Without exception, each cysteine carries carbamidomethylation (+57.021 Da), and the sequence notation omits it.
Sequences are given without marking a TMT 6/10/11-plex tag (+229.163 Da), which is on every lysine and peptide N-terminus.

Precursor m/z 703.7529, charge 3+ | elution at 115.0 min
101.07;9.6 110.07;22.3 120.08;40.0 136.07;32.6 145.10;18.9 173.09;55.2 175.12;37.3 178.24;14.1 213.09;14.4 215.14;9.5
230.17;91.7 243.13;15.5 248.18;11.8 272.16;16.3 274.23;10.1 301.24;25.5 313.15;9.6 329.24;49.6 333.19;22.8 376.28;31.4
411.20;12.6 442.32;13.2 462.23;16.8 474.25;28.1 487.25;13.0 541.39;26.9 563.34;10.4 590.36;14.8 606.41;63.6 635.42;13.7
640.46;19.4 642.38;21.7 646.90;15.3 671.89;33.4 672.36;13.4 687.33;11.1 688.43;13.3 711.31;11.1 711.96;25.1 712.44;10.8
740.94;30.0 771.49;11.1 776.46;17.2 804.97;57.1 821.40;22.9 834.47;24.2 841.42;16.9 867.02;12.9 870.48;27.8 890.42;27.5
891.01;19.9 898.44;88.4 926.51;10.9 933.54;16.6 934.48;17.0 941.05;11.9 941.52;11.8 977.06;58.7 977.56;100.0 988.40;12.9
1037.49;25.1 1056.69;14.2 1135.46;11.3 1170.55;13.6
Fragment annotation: 175.12 = y1 +R, 841.42 = y7, 898.44 = y8 +G, 834.47 = y13 2+, 891.01 = y14 2+ +I, 329.24 = b1 +V, 442.32 = b2 +I, 541.39 = b3 +V, 640.46 = b4 +V, 606.41 = b7 2+ +VKD, 711.96 = b10 2+ +GPG, 867.02 = b12 2+ +FY, 301.24 = a1, 120.08 = imm. F, 136.07 = imm. Y, 230.17 = cleaved tag
Sequence: VIVVVKDGPGFYTTR
Posterior probability: 0.99
Chemical formula: C93[13C]8H163N21[15N]2O25 | Theoretical neutral mass: 2108.2400 Da | Share of listed intensity explained: 37% | Backbone bonds with an ion: 9 of 14 | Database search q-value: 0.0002 | Source protein: enoyl-CoA hydratase (HADHA, A0ABI7XMS2) | Protein positions: 535-549

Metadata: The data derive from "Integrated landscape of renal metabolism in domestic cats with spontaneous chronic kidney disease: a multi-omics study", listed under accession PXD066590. The sample is from Felis catus. Conditions of this sample: material: kidney cortex. Digestion enzyme: trypsin. Spectra from Orbitrap Fusion Lumos.